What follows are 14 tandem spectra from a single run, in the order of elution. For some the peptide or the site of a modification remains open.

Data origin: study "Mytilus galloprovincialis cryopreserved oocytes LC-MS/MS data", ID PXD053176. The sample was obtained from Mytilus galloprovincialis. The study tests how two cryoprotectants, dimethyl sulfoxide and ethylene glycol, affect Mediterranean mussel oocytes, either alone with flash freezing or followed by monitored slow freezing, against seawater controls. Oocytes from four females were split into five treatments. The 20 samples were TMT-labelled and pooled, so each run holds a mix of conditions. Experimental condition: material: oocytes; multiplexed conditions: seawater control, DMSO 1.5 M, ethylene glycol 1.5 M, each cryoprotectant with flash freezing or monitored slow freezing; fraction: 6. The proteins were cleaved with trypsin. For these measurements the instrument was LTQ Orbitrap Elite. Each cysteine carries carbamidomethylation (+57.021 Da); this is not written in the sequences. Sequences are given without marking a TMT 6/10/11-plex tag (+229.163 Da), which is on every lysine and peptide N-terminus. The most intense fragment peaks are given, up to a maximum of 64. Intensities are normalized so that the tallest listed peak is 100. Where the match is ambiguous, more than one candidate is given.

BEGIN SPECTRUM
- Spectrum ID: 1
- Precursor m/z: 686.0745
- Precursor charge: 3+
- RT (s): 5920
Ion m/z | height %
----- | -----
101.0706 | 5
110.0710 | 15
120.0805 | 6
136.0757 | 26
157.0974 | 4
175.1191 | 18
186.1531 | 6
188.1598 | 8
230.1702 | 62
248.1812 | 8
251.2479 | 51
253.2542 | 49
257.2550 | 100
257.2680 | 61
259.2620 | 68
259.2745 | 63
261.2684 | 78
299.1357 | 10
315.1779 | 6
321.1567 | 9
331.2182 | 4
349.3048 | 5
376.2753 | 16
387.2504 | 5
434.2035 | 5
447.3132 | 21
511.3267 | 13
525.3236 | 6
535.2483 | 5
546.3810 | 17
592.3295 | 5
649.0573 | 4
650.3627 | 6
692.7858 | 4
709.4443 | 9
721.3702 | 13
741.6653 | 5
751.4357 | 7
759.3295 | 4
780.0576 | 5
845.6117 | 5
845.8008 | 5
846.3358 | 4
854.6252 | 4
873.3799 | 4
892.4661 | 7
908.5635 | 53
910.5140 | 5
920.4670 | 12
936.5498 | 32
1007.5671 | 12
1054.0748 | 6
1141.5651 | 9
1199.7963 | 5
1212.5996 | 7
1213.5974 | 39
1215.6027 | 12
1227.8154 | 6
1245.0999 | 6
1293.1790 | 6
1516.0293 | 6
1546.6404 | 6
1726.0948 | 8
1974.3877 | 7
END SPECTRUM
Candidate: KEGYIPSNYVAK [90%]
Peak identities: 230.1702 [cleaved tag], 908.5635 [a4], 936.5498 [b4], 136.0757 [imm Y], 447.3132 [y2], 546.3810 [y3], 376.2753 [y1], 1007.5671 [y7], 709.4443 [y4], 525.3236 [b5^2], 910.5140 [y6], 387.2504 [b3^2]

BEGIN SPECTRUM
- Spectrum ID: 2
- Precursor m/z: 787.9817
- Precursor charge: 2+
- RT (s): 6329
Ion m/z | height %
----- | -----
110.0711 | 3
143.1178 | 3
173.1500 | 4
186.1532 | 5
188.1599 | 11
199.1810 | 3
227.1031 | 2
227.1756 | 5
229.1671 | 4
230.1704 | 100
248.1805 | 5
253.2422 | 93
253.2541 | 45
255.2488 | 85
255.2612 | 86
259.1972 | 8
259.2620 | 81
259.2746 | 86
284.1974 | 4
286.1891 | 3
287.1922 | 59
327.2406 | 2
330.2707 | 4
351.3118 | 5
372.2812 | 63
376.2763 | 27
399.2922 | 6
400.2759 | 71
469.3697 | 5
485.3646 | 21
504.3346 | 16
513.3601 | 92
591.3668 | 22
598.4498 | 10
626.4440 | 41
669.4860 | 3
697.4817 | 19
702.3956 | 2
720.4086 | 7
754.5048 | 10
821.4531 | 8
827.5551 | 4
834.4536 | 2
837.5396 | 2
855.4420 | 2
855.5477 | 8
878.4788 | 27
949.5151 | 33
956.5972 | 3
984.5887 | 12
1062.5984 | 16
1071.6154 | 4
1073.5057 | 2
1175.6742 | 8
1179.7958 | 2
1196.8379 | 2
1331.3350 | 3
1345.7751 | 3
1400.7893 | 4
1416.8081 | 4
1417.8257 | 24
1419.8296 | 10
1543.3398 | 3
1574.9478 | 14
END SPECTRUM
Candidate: GILIAGTESQK [99%]
Peak identities: 230.1704 [cleaved tag], 513.3601 [b3], 400.2759 [b2], 372.2812 [a2], 287.1922 [b1], 626.4440 [b4], 949.5151 [y7], 376.2763 [y1], 878.4788 [y6], 591.3668 [y3], 485.3646 [a3], 697.4817 [b5], 504.3346 [y2], 1062.5984 [y8], 1574.9478 [precursor], 984.5887 [b8], 598.4498 [a4], 754.5048 [b6], 821.4531 [y5], 259.1972 [a1], 1175.6742 [y9], 855.5477 [b7], 720.4086 [y4], 227.1756 [int(IL)], 827.5551 [a7], 1071.6154 [b9], 956.5972 [a8], 199.1810 [int(IL-CO)], 669.4860 [a5], 837.5396 [b7-H2O], 702.3956 [y4-H2O]

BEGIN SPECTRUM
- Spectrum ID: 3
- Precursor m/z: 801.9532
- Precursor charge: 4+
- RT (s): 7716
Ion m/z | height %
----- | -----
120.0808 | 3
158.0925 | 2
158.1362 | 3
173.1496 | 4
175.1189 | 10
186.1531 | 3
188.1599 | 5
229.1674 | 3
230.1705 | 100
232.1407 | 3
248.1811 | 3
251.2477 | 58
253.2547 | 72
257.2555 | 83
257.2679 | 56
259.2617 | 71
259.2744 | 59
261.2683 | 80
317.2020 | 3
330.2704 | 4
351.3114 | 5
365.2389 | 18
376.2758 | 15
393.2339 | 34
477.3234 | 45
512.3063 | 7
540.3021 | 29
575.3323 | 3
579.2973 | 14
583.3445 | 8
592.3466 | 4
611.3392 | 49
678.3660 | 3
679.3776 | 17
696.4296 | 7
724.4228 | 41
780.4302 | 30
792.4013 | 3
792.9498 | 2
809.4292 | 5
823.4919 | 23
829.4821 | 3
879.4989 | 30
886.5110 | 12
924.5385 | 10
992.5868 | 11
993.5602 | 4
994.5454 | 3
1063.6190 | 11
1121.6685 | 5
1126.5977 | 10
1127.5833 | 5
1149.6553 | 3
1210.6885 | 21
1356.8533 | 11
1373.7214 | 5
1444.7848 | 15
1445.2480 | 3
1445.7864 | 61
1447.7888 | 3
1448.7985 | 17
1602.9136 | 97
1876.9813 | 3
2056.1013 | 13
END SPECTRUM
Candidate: SFDVNKPGSEVDDLKGGVAGGSILR [90%]
Peak identities: 230.1705 [cleaved tag], 1444.7848 [y24^2], 579.2973 [b3], 2056.1013 [y19], 886.5110 [y10], 1356.8533 [y12], 175.1189 [y1], 1121.6685 [a6], 1373.7214 [b9-NH3], 120.0808 [imm F], 317.2020 [b1], 829.4821 [y9], 792.4013 [b5], 678.3660 [b4], 575.3323 [b6^2], 1149.6553 [b6], 158.0925 [y1-NH3]
Further peaks fit a co-eluting peptide: YFAIVTSDTK (2+), giving 376.2758 [y1], 477.3234 [y2], 540.3021 [b2], 592.3466 [y3], 611.3392 [b3], 679.3776 [y4], 724.4228 [b4], 780.4302 [y5], 823.4919 [b5], 879.4989 [y6], 924.5385 [b6], 1063.6190 [y8], 1126.5977 [b8], 1210.6885 [y9]

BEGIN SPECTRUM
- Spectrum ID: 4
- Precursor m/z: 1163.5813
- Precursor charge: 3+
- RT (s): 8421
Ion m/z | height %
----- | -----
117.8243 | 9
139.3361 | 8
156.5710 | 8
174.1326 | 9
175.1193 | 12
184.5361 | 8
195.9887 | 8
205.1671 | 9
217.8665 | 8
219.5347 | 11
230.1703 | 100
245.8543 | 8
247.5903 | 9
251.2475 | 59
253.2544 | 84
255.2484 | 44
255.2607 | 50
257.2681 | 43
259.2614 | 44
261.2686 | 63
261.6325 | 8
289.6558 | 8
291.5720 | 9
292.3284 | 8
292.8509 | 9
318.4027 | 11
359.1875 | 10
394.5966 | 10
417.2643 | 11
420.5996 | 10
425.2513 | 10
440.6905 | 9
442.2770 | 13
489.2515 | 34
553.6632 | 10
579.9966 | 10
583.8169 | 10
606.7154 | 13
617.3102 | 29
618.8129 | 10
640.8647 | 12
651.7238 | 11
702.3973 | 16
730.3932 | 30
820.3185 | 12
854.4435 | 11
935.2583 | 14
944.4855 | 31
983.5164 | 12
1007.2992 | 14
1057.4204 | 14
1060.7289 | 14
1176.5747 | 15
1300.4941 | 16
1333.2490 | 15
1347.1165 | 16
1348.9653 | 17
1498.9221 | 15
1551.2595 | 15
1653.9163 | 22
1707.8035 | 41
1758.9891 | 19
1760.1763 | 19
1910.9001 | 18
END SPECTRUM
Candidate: SGDAGIVDMTPSKPM(ox)CVESFQTYAPLGR [85%]
Peak identities: 230.1703 [cleaved tag], 489.2515 [b3], 944.4855 [b8], 730.3932 [b6], 617.3102 [b5], 702.3973 [a6], 1176.5747 [b10], 442.2770 [y4], 175.1193 [y1], 425.2513 [y4-NH3]

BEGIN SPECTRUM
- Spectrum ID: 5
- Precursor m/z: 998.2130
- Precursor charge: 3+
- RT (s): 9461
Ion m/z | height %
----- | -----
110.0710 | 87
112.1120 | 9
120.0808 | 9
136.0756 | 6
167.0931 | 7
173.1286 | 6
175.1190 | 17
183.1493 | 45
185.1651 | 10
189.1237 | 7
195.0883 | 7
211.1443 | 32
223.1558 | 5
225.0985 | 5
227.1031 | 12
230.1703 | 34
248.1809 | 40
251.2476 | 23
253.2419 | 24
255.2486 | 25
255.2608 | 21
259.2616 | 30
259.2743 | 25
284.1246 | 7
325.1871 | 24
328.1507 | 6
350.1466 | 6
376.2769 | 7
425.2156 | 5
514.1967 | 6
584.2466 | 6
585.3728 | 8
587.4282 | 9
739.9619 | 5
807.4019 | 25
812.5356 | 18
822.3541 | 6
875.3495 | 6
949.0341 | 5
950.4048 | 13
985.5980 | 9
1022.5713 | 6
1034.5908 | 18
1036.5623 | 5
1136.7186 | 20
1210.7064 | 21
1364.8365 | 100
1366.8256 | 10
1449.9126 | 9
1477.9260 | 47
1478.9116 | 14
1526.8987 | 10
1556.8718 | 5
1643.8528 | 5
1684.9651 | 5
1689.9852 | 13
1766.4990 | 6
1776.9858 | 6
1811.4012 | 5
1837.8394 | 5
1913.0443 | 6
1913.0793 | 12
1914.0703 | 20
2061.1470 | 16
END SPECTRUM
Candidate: KGPAPLNLDIPDHSFPEGTM(ox)LVIG [90%]
Peak identities: 1364.8365 [b9], 110.0710 [imm H], 1477.9260 [b10], 230.1703 [cleaved tag], 325.1871 [int(PLN)], 1914.0703 [b14], 1136.7186 [b7], 812.5356 [b4], 2061.1470 [b15], 1689.9852 [b12], 120.0808 [imm F], 1449.9126 [a10], 587.4282 [b1], 284.1246 [int(PEG)], 189.1237 [y2], 350.1466 [int(PDH)], 584.2466 [int(PDHSF)], 1022.5713 [b15-NH3^2], 949.0341 [b14-NH3^2]

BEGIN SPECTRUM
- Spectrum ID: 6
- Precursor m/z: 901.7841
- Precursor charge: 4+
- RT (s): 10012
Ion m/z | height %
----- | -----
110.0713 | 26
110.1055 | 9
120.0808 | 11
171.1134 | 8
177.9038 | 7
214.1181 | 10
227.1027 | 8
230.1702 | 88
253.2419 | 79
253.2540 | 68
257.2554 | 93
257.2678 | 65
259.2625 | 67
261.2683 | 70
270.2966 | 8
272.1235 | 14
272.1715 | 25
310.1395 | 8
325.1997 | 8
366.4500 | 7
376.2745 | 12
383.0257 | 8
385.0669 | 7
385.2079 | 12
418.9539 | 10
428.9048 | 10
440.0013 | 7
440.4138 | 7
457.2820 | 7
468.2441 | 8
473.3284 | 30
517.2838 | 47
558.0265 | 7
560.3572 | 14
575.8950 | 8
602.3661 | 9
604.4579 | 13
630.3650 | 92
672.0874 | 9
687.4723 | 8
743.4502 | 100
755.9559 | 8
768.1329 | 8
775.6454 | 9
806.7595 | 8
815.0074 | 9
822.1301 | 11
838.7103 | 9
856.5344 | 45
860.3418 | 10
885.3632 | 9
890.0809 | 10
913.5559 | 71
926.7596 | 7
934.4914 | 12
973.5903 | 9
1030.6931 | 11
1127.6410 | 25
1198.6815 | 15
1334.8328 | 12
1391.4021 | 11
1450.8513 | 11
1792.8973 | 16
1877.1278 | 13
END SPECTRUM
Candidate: GTELLLGVDALGLNVYEKDDKLSPK [90%]
Peak identities: 743.4502 [b5], 630.3650 [b4], 230.1702 [cleaved tag], 913.5559 [b7], 517.2838 [b3], 856.5344 [b6], 473.3284 [y2], 1127.6410 [b9], 272.1715 [y3-NH3^2], 1198.6815 [b10], 560.3572 [y3], 272.1235 [int(GVD)], 376.2745 [y1], 385.2079 [int(LGVD)], 1030.6931 [y5], 602.3661 [a4]

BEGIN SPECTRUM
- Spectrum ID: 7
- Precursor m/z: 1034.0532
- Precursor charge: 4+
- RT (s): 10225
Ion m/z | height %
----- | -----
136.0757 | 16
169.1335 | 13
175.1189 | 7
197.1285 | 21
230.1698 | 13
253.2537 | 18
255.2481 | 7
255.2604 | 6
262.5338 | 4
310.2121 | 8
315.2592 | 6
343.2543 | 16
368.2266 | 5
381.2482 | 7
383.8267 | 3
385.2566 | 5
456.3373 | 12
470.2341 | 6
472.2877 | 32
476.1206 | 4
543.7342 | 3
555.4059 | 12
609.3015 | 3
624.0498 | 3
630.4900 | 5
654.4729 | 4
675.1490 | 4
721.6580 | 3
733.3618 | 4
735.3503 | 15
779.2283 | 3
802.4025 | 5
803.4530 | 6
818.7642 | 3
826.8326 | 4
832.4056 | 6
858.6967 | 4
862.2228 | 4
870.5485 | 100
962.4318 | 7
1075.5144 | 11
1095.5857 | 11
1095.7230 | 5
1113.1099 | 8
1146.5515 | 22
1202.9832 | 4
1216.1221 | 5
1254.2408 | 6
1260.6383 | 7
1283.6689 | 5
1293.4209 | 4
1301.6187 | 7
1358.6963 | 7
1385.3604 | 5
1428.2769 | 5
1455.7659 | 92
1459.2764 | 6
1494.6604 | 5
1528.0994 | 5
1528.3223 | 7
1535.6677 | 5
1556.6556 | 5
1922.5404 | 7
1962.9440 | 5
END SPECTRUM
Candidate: LLVVTDPRTDHQPVTEASYVNIPVIALCNTDSPLR [90%]
Peak identities: 870.5485 [b6], 1455.7659 [y13], 472.2877 [y4], 1146.5515 [y10], 197.1285 [int(PV)], 343.2543 [b1], 136.0757 [imm Y], 735.3503 [int(PRTDHQ)], 169.1335 [int(PV-CO)], 230.1698 [cleaved tag], 555.4059 [b3], 456.3373 [b2], 1075.5144 [y9], 310.2121 [int(IPV)], 175.1189 [y1], 962.4318 [y8], 1358.6963 [y12], 381.2482 [int(PVIA)], 315.2592 [a1], 470.2341 [int(TDPR)], 802.4025 [y7], 368.2266 [y3-NH3], 385.2566 [y3], 654.4729 [b4]

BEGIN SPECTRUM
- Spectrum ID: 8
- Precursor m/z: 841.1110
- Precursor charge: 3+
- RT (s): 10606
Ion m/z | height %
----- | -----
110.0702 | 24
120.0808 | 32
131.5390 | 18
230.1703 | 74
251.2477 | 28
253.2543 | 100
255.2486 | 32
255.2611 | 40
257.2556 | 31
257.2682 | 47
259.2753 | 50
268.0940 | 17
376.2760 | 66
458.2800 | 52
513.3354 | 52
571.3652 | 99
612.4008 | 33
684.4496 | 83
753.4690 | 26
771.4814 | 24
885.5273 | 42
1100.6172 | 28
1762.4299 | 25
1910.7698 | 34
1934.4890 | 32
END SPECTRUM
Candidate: LDLLSNTNMVDFAMDVHK [99%]
Peak identities: 571.3652 [b3], 684.4496 [b4], 230.1703 [cleaved tag], 376.2760 [y1], 513.3354 [y2], 458.2800 [b2], 885.5273 [b6], 612.4008 [y3], 120.0808 [imm F], 1100.6172 [b8], 753.4690 [b5-H2O], 771.4814 [b5], 110.0702 [imm H]

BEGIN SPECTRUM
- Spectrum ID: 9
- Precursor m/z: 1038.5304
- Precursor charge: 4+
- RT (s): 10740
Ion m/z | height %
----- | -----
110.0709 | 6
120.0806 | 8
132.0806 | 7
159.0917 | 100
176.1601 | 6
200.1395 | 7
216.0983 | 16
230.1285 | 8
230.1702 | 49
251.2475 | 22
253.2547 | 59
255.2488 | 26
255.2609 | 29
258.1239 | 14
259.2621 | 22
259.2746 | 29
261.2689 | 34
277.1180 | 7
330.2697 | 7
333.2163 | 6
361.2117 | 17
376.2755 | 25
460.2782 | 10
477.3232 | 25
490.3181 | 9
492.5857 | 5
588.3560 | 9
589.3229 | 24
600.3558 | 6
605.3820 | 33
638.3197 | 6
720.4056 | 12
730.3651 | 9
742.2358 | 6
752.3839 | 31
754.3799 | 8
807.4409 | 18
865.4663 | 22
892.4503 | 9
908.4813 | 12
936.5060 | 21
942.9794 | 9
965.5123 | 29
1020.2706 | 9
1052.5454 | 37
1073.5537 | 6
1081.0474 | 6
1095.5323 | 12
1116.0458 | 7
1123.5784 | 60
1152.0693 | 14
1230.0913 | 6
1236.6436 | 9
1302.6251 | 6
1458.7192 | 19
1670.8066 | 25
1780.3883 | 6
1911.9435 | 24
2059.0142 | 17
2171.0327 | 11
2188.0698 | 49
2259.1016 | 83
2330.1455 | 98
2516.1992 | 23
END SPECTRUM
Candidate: MVEYLAHNDRPDLQFEAAWALTNIASGTSDQTK [99%]
Peak identities: 159.0917 [imm W], 2330.1455 [b18], 2259.1016 [b17], 1123.5784 [y9], 2188.0698 [b16], 230.1702 [cleaved tag], 1052.5454 [y8], 605.3820 [y3], 752.3839 [b4], 965.5123 [y7], 1670.8066 [b12], 477.3232 [y2], 376.2755 [y1], 1911.9435 [b14], 589.3229 [b3], 2516.1992 [b19], 865.4663 [b5], 936.5060 [b6], 1458.7192 [b10], 807.4409 [y5], 361.2117 [b1], 2059.0142 [b15], 216.0983 [int(TN)], 258.1239 [int(AW)], 720.4056 [y4], 908.4813 [y6], 2171.0327 [b16-NH3], 460.2782 [b2], 1236.6436 [y10], 588.3560 [y3-NH3], 892.4503 [b13^2], 230.1285 [int(AW-CO)], 120.0806 [imm F], 277.1180 [int(FE)], 333.2163 [a1], 1073.5537 [b7], 110.0709 [imm H], 1302.6251 [b9]

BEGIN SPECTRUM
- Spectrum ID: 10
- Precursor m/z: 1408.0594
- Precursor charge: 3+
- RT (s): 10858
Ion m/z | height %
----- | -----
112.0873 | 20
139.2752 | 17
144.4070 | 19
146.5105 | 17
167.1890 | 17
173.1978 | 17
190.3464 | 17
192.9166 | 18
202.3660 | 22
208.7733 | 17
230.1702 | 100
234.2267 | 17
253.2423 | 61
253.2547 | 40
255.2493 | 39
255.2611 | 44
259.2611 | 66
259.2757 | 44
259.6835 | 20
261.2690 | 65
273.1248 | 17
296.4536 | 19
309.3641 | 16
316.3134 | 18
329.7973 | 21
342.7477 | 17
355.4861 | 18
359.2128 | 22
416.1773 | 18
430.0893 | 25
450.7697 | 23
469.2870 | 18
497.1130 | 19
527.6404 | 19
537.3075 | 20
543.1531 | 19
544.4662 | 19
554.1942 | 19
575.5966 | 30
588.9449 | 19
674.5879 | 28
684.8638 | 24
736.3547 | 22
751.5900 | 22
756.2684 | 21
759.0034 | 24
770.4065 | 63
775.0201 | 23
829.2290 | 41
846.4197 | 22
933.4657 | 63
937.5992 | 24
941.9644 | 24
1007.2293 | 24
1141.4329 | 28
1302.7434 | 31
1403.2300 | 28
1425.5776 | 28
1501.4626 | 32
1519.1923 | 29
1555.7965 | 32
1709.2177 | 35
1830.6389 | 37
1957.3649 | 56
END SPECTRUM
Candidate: EMLNEVKPLISSEDNEEAM(ox)LGVSSLVYAYCK [60%]
Peak identities: 230.1702 [cleaved tag], 770.4065 [y4], 933.4657 [y5], 1302.7434 [b7], 359.2128 [b1], 846.4197 [b5]

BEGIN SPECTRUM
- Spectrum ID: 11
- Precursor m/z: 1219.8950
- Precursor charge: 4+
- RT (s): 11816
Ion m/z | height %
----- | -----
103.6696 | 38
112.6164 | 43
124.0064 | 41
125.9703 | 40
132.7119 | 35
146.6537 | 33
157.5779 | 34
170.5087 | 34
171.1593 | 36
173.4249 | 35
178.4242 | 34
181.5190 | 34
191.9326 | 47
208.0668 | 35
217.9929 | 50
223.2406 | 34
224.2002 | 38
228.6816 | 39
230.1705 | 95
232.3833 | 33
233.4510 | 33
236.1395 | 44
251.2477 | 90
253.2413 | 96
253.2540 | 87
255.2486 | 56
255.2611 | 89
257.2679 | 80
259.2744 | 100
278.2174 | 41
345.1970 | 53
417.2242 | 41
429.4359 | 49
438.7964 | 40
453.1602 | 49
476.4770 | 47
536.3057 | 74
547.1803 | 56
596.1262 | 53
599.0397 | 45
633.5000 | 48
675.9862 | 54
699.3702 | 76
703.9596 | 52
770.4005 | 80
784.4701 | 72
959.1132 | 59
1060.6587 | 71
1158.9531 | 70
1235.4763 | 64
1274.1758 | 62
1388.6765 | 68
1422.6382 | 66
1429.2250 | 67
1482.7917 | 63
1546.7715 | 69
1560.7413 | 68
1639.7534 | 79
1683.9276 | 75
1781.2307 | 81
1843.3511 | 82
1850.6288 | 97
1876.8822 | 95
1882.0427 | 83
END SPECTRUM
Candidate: DPTKEMLNEVKPLISSEDNEEAMLGVSSLVYAYCK [60%]
Peak identities: 230.1705 [cleaved tag], 770.4005 [y4], 699.3702 [y3], 536.3057 [y2], 345.1970 [b1]

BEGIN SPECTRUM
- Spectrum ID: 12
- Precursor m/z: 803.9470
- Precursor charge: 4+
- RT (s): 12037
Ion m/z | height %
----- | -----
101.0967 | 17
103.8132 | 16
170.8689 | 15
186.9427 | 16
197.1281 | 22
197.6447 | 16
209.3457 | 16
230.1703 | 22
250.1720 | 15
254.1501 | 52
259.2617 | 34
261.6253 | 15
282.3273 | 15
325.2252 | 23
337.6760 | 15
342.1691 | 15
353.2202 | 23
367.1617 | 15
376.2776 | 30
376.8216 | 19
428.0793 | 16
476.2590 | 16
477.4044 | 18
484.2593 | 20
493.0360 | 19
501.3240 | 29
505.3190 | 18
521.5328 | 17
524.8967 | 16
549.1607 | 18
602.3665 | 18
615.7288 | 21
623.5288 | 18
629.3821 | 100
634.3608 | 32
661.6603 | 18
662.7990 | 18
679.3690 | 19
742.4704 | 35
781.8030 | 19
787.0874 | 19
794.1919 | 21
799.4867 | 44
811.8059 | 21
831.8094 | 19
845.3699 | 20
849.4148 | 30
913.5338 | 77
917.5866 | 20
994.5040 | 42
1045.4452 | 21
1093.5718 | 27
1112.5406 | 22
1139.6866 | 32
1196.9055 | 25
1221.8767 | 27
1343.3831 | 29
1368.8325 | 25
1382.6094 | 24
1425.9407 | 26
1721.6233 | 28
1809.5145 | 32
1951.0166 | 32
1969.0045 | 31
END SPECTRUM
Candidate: ASLQIGNILPVGVMPEGTIVCSLEEK [90%]
Peak identities: 629.3821 [b4], 913.5338 [b7], 254.1501 [int(PVG)], 799.4867 [b6], 994.5040 [y6], 742.4704 [b5], 1139.6866 [b9], 634.3608 [y3], 376.2776 [y1], 501.3240 [b3], 1093.5718 [y7], 353.2202 [int(PVGV)], 230.1703 [cleaved tag], 484.2593 [int(PVGVM)], 505.3190 [y2]

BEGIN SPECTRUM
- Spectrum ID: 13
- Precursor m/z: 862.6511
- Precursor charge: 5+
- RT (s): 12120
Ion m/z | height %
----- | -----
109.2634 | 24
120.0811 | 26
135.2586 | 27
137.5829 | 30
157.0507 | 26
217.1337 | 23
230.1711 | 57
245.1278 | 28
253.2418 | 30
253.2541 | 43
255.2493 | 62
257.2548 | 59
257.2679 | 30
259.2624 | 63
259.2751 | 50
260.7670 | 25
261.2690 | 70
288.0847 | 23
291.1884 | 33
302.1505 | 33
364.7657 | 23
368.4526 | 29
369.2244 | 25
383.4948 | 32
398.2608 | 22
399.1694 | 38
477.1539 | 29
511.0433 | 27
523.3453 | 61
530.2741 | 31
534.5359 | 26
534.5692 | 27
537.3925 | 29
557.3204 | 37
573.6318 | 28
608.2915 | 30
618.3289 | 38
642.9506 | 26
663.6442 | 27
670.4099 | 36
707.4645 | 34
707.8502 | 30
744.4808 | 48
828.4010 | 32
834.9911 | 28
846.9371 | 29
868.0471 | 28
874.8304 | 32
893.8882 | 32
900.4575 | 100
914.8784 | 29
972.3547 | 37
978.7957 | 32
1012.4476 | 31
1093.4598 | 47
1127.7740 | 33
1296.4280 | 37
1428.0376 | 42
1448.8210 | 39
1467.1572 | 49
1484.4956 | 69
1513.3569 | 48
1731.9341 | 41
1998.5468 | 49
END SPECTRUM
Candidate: AAQGIDDIPFGITSNTDIFKEYEMESDGVALFK [60%]
Peak identities: 900.4575 [b7], 523.3453 [y2], 230.1711 [cleaved tag], 557.3204 [b4], 670.4099 [b5], 707.4645 [y4], 120.0811 [imm F]

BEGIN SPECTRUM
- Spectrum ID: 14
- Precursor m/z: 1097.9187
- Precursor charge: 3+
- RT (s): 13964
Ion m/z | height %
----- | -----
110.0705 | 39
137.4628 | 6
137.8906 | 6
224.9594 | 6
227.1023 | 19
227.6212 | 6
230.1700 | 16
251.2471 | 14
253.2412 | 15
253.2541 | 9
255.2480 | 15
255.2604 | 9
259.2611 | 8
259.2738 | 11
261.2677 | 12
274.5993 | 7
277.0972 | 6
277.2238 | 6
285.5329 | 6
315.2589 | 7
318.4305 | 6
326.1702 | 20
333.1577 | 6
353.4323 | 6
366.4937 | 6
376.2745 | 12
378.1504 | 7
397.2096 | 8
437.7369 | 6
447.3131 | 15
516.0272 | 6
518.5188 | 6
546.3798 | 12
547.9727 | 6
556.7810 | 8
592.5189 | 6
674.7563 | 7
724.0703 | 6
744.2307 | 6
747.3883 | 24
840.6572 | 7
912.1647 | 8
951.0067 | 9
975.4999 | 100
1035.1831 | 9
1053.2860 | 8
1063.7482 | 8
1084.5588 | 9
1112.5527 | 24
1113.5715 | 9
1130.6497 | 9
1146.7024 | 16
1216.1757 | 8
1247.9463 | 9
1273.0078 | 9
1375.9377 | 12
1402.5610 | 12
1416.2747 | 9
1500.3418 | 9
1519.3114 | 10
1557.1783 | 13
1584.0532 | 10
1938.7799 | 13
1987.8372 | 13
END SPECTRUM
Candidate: IMSGELDHLPEVAFYMVGGIEEVVAK [90%]
Peak identities: 975.4999 [b7], 110.0705 [imm H], 1112.5527 [b8], 747.3883 [b5], 326.1702 [int(PEV)], 230.1700 [cleaved tag], 447.3131 [y2], 546.3798 [y3], 376.2745 [y1], 1130.6497 [y9], 1084.5588 [a8], 556.7810 [b8^2], 397.2096 [int(PEVA)], 315.2589 [a1]